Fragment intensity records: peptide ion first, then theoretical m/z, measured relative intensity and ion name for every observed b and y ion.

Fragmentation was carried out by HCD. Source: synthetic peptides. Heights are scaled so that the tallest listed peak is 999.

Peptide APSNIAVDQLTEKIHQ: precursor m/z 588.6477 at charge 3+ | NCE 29
147.0764 349 y1
169.0972 300 b2
256.1292 95 b3
263.1608 21 y4^2
284.1353 355 y2
327.6821 19 y5^2
370.1721 157 b4
378.2060 174 y6^2
397.2194 92 y3
434.7480 96 y7^2
483.2562 320 b5
498.7773 173 y8^2
525.3143 165 y4
554.2933 155 b6
556.2908 225 y9^2
605.8250 333 y10^2
641.3435 999 y11^2
653.3617 111 b7
654.3569 268 y5
697.8856 251 y12^2
754.9070 278 y13^2
755.4046 807 y6
768.3887 140 b8
798.4230 893 y14^2
809.4334 80 b15^2
846.9494 176 y15^2
868.4887 212 y7
896.4472 149 b9
996.5472 54 y8
1009.5313 28 b10
1111.5742 192 y9
1210.6426 76 y10
1281.6797 67 y11

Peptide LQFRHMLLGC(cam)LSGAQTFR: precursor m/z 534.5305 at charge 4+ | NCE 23
175.1190 47 y1
242.1499 15 b2
276.1505 79 y4^2
311.6690 43 y5^2
322.1874 71 y2
340.1797 23 y6^2
383.6957 70 y7^2
407.2130 48 b6^2
423.2350 317 y3
457.2459 26 b11^3
463.7551 20 b7^2
486.2566 289 b12^3
505.2637 43 b13^3
520.2971 89 b8^2
528.9427 103 b14^3
548.8079 82 b9^2
551.2936 477 y4
605.3058 38 y11^2
605.3115 38 b16^3
622.3307 136 y5
628.8232 999 b10^2
679.3522 704 y6
682.3784 51 b5
685.3652 369 b11^2
728.8812 147 b12^2
757.3920 425 b13^2
766.3842 288 y7
792.9105 142 b14^2
856.9398 21 b15^2

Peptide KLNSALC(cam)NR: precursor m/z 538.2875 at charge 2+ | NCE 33
175.1190 101 y1
242.1863 70 b2
289.1619 24 y2
356.2292 28 b3
443.2613 9 b4
449.1925 78 y3
514.2984 15 b5
562.2766 157 y4
627.3824 15 b6
633.3137 156 y5
720.3458 308 y6
787.4131 11 b7
834.3887 999 y7
947.4727 575 y8

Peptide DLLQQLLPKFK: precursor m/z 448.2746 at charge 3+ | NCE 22
147.1128 9 y1
229.1183 260 b2
260.1681 18 y4^2
294.1812 26 y2
316.7101 25 y5^2
342.2024 42 b3
422.2762 5 y3
437.2815 52 y7^2
470.2609 4 b4
501.3108 237 y8^2
519.3289 163 y4
557.8528 999 y9^2
598.3195 16 b5
614.3948 17 y10^2
632.4130 46 y5
711.4036 29 b6
745.4971 44 y6
873.5557 80 y7

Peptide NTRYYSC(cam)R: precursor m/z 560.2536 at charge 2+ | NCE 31
175.1190 744 y1
216.0979 216 b2
335.1496 50 y2
372.1990 196 b3
422.1816 281 y3
452.7083 161 y6^2
503.2322 80 y7^2
535.2623 66 b4
585.2449 534 y4
698.3256 300 b5
748.3083 999 y5
785.3577 366 b6
945.3883 417 b7

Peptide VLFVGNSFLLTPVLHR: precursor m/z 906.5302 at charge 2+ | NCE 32
175.1190 261 y1
213.1598 939 b2
312.1779 156 y2
360.2282 655 b3
425.2619 169 y3
621.3831 804 y5
722.4308 624 y6
835.5148 682 y7
948.5989 584 y8
1095.6674 473 y9
1182.6993 336 y10
1296.7423 260 y11
1353.7638 999 y12
1452.8322 321 y13
1599.9005 78 y14